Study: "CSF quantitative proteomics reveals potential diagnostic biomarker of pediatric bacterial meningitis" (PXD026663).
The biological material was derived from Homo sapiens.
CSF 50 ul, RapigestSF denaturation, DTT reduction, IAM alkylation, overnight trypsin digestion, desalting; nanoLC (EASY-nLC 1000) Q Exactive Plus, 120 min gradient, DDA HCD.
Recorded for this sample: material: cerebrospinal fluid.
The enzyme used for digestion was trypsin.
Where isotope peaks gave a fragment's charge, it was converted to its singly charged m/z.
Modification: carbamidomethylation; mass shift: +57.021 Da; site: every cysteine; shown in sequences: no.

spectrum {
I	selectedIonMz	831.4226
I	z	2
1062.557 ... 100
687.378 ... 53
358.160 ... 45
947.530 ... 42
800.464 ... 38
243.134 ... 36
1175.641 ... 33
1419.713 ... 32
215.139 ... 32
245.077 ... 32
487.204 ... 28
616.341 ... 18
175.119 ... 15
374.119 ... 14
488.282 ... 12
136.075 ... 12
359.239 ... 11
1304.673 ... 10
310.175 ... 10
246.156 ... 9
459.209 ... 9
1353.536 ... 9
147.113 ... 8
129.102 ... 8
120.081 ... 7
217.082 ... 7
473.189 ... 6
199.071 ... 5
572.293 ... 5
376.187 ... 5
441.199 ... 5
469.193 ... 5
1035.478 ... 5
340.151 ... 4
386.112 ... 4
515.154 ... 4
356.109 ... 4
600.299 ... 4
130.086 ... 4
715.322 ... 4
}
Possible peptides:
1) LEDEIDFLAQELAR (0.99)
Modified residues: none
Explained intensity: 88%
Cleavages seen: 12 of 13
Protein: Neural proliferation differentiation and control protein 1 (NPDC1, Q9NQX5)
Location: 95-108
Taxon: Homo sapiens
Residues whose order the peaks leave open: L1-E2
Fragment matches: 175.119 is y1, 246.156 is y2, 359.239 is y3, 488.282 is y4, 616.341 is y5, 687.378 is y6, 800.464 is y7, 947.530 is y8, 1062.557 is y9, 1175.641 is y10, 1304.673 is y11, 1419.713 is y12, 243.134 is b2, 358.160 is b3, 487.204 is b4, 340.151 is b3-H2O, 469.193 is b4-H2O, 215.139 is a2, 459.209 is a4, 217.082 is ED-CO internal, 245.077 is ED internal, 356.109 is EDE-H2O internal, 374.119 is EDE internal, 376.187 is IDF internal, 473.189 is DEID internal, 120.081 is imm(F)